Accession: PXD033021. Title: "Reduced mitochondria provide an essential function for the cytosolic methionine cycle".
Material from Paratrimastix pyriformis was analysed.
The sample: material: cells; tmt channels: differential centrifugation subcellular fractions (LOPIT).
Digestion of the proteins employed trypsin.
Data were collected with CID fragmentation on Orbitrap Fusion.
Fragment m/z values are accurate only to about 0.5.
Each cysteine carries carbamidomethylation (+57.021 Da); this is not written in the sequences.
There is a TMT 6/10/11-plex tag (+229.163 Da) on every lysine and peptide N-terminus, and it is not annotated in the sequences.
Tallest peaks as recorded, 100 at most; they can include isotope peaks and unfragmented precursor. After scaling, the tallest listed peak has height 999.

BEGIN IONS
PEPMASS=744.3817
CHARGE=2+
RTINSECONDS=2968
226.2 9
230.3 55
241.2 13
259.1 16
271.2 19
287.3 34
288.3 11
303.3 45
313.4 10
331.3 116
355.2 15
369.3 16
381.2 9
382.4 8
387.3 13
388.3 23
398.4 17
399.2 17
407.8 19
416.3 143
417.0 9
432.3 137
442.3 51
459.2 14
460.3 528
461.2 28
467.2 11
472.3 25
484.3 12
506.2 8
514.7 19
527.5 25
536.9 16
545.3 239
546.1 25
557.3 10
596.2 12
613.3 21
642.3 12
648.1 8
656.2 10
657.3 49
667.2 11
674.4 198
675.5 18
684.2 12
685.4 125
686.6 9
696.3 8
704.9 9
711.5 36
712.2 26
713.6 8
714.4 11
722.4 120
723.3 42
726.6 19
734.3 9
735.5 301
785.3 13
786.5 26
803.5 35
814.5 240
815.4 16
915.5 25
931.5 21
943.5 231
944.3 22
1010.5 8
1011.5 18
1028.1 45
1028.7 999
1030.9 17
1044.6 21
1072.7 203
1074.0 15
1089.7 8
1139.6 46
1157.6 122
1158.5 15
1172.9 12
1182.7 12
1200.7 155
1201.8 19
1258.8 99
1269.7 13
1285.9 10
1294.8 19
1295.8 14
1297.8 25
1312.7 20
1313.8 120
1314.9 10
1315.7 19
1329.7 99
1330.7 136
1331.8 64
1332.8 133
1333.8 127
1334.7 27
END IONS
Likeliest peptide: TEPQEEEQIR
P(correct): 0.99
Modified residues: only the fixed ones | Bond coverage: 9 of 9 | Source protein: Uncharacterized protein (PAPYR_9567, A0ABQ8U828) | Position in protein: 336-345 | Species: Paratrimastix pyriformis | Precursor neutral mass: 1486.749 Da | Order not shown by the fragments: none
Assigned peaks:
y3	416.3
y4	545.3
y5	674.4
y6	803.5
y7	931.5
y8	1028.7
y9	1157.6
b1	331.3
b2	460.3
b4	685.4
b5	814.5
b6	943.5
b7	1072.7
b8	1200.7
b9	1313.8
y4-H2O	527.5
y9-H2O	1139.6
b2-H2O	442.3
a1	303.3
a2	432.3
a6	915.5
a7	1044.6
parent-H2O++	735.5
b2 isotope	461.2
y5 isotope	675.5
b5 isotope	815.4
b6 isotope	944.3
y9 isotope	1158.5
b8 isotope	1201.8
b9 isotope	1314.9